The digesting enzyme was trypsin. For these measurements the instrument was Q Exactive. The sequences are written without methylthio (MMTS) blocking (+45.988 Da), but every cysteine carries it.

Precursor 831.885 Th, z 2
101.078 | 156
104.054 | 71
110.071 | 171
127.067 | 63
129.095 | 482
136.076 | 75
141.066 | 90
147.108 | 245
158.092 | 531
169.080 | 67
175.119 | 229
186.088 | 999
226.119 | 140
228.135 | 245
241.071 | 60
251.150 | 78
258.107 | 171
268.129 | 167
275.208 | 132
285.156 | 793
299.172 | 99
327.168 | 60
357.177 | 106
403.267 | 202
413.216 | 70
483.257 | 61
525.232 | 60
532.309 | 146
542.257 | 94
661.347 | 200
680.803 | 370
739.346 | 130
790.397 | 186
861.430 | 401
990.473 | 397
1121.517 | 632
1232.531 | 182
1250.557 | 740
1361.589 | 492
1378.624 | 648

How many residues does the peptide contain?
It contains 15 residues.

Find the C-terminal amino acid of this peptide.
Lysine, i.e. K.

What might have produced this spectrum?
NAVQEMEAEEEGAKK, confident

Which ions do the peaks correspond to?
immonium M (104.054), a2 (158.092), b2 (186.088), int. VQ (228.135), int. QE (258.107), b3-NH3 (268.129), y2 (275.208), b3 (285.156), int. AVQ (299.172), int. VQE (357.177), y4 (403.267), b4 (413.216), b5-NH3 (525.232), y5 (532.309), b5 (542.257), y6 (661.347), y12-H2O++ (680.803), y13++ (739.346), y7 (790.397), y8 (861.430), y9 (990.473), y10 (1121.517), y11 (1250.557), y12-NH3 (1361.589), y12 (1378.624)

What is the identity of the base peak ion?
m/z 186.088 represents b2, namely the first 2 residues (NA), charge 1+.

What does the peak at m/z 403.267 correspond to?
The signal at m/z 403.267 is annotated y4: the last 4 residues (GAKK), charge 1+.

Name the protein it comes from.
Dickkopf-related protein 3 (DKK3, Q90839), residues 59 to 73.

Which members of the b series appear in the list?
b2, b3, b4 and b5.